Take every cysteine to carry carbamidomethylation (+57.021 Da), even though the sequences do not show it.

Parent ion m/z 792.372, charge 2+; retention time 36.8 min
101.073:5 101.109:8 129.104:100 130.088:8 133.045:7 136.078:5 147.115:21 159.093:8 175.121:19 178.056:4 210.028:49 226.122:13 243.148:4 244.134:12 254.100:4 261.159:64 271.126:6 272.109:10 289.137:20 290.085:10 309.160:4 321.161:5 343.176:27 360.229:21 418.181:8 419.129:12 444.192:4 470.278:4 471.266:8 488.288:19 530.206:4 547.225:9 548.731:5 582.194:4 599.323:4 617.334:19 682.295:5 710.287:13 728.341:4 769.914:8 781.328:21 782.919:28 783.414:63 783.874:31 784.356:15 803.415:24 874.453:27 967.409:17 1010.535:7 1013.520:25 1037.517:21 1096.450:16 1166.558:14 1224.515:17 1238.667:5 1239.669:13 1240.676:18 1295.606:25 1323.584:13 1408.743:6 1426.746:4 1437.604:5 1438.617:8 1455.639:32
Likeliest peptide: KCEEYAWEQVNK (99%)
Molecular formula: C69H102N18O23S
Cleavages seen: 11 of 11
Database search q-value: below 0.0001
Precursor neutral mass: 1582.729 Da
Order not fixed by the main ion series: none
Ions assigned:
101.073 5 Q immonium
101.109 8 a1
129.104 100 y1-H2O
130.088 8 y1-NH3
133.045 7 C(cam) immonium
136.078 5 Y immonium
147.115 21 y1
159.093 8 W immonium
175.121 19 ?
178.056 4 ?
210.028 49 ?
226.122 13 ?
243.148 4 y2-H2O
244.134 12 y2-NH3
254.100 4 ?
261.159 64 y2
271.126 6 b2-H2O
272.109 10 b2-NH3
289.137 20 b2
290.085 10 int(CE)
309.160 4 ?
321.161 5 ?
343.176 27 ?
360.229 21 y3
418.181 8 b3
419.129 12 int(CEE)
444.192 4 int(WEQ)
470.278 4 y4-H2O
471.266 8 y4-NH3
488.288 19 y4
530.206 4 ?
547.225 9 b4
548.731 5 b8^2+
582.194 4 int(CEEY)
599.323 4 y5-H2O
617.334 19 y5
682.295 5 a5
710.287 13 b5
728.341 4 ?
769.914 8 ?
781.328 21 b6
782.919 28 ?
783.414 63 ?
783.874 31 ?
784.356 15 ?
803.415 24 y6
874.453 27 y7
967.409 17 b7
1010.535 7 ?
1013.520 25 ?
1037.517 21 y8
1096.450 16 b8
1166.558 14 y9
1224.515 17 b9
1238.667 5 ?
1239.669 13 ?
1240.676 18 ?
1295.606 25 y10
1323.584 13 b10
1408.743 6 ?
1426.746 4 ?
1437.604 5 ?
1438.617 8 y11-NH3
1455.639 32 y11

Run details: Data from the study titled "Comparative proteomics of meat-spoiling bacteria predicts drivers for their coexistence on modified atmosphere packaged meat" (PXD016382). Protease used: trypsin. Instrument used: Q Exactive HF-X. Fragmentation used: HCD.